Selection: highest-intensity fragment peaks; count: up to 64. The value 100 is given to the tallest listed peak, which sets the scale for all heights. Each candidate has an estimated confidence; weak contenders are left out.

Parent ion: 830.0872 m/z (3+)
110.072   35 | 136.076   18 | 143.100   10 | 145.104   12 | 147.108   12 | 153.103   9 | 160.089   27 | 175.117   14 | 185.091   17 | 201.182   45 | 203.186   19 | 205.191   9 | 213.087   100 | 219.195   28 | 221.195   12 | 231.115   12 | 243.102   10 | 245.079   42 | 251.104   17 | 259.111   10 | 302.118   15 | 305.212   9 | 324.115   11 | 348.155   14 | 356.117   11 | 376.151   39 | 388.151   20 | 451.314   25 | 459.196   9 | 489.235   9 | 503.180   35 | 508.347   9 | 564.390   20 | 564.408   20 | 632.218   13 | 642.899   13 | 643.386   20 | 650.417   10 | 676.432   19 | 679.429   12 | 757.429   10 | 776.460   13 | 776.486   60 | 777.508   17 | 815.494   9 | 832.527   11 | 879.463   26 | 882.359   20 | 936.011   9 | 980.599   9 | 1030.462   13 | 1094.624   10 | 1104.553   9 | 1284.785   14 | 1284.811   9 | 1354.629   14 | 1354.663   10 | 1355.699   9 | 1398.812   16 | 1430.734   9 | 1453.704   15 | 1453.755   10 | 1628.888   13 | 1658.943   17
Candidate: [Acetyl]-AEPDYIEDDNPELIRPQK[iTRAQ8plex]
Posterior probability: 99%
Close rivals: none
Modified residues: acetylation on the N-terminus and an iTRAQ 8-plex tag on K18 | Molecular formula: C102[13C]7H170N27[15N]O38 | Intensity explained: 18% | Bond coverage: 10 of 17 | Source protein: Protein FAM107B (Fam107b, Q3TGF2) | Position in protein: 2-19 | Taxon: Mus musculus | Order not shown by the fragments: A1-E2, P3-Y5, P11-I14, P16-Q17
Fragment matches:
* 136.08 = imm Y
* 243.10 = b2
* 305.21 = intact tag
* 451.31 = y1
* 642.90 = y8++
* 676.43 = y3
* 757.43 = y10++
* 815.49 = y4-NH3
* 832.53 = y4
* 879.46 = y12++
* 936.01 = y13++
* 1284.79 = y8
* 1398.81 = y9
* 1628.89 = y11

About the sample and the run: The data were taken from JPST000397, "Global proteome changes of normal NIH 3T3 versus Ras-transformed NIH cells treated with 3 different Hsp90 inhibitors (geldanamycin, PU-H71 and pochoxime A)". Species sampled: Mus musculus. Conditions of this sample: material: cultured fibroblast cells; time: 24 h treatment; medium: DMEM with 10% fetal bovine serum; mixed in run: normal NIH-3T3 and Ras-transformed NIH-3T3 cells treated with vehicle (DMSO), geldanamycin, PU-H71 or pochoxime A. Protease: trypsin. These spectra were measured on TripleTOF 5600.